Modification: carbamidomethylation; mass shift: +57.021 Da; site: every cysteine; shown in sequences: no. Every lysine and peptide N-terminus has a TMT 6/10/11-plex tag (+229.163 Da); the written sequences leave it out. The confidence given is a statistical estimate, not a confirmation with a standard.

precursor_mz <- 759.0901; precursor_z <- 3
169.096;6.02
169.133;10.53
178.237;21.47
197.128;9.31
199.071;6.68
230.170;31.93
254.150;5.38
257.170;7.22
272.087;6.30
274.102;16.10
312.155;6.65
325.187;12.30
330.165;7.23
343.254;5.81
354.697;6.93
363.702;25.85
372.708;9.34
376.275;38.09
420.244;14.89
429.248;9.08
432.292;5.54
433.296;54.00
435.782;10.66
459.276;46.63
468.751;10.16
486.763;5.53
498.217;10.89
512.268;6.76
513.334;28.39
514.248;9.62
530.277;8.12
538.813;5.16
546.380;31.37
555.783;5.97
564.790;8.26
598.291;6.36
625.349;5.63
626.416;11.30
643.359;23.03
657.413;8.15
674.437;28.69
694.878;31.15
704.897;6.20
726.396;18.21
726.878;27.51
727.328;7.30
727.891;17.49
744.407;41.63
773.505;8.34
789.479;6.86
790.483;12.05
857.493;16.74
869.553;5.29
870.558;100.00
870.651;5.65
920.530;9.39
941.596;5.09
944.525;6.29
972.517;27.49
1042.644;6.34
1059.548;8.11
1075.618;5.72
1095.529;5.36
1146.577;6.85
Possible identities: {"SAAPSTLDSSSTAPVQLGK": 0.99}
Mods: only the fixed ones
Precursor mass error: +0.5 ppm
Bonds covered: 15 of 18
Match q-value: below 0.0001
Protein: Signal recognition particle receptor subunit beta (SRPRB, A0ABI7XYM7)
Order taken from the database: S1-A3, P4-S5
Fragment annotation: 376.275 [y1] | 433.296 [y2] | 546.380 [y3] | 674.437 [y4] | 773.505 [y5] | 870.558 [y6] | 435.782 [y6(2+)] | 941.596 [y7] | 1042.644 [y8] | 459.276 [b3] | 643.359 [b5] | 744.407 [b6] | 857.493 [b7] | 972.517 [b8] | 1059.548 [b9] | 1146.577 [b10] | 657.413 [y4-NH3] | 625.349 [b5-H2O] | 726.396 [b6-H2O] | 944.525 [a8] | 169.096 [AP internal] | 169.133 [PV-CO internal] | 197.128 [PV internal] | 312.155 [TLD-H2O internal] | 325.187 [PVQ internal] | 330.165 [TLD internal] | 514.248 [PSTLD internal] | 230.170 [cleaved tag]

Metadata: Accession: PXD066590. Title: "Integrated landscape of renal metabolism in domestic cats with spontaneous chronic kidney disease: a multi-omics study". The sample was prepared from Felis catus. The peptides come from proteins digested with trypsin. Instrument | Orbitrap Fusion Lumos.